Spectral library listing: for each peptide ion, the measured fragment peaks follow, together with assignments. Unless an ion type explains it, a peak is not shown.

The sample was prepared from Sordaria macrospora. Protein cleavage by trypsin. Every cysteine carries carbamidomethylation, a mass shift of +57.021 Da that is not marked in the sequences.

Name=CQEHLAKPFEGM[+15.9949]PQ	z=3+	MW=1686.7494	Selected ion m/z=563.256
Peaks
- 130.050, 8 (y1-NH3)
- 133.043, 7 (a1)
- 147.077, 29 (y1)
- 226.119, 8 (y2-H2O)
- 227.102, 35 (y2-NH3)
- 244.129, 100 (y2)
- 267.109, 6 (EH internal)
- 289.095, 12 (b2)
- 374.170, 8 (PFE internal)
- 418.138, 12 (b3)
- 527.204, 5 (a4)
- 555.196, 17 (b4)
- 578.227, 9 (PFEGM[+15.9949] internal)
- 640.287, 12 (b11-H2O²⁺)
- 651.258, 5 (b5-NH3)
- 668.281, 22 (b5)
- 700.329, 5 (y12²⁺)
- 711.320, 7 (a6)
- 722.290, 6 (b6-NH3)
- 722.824, 6 (b12²⁺)
- 739.319, 38 (b6)
- 867.407, 8 (b7)
- 1297.593, 9 (b11)
- 1380.637, 52 (b12-CH4SO)
P(correct): 98%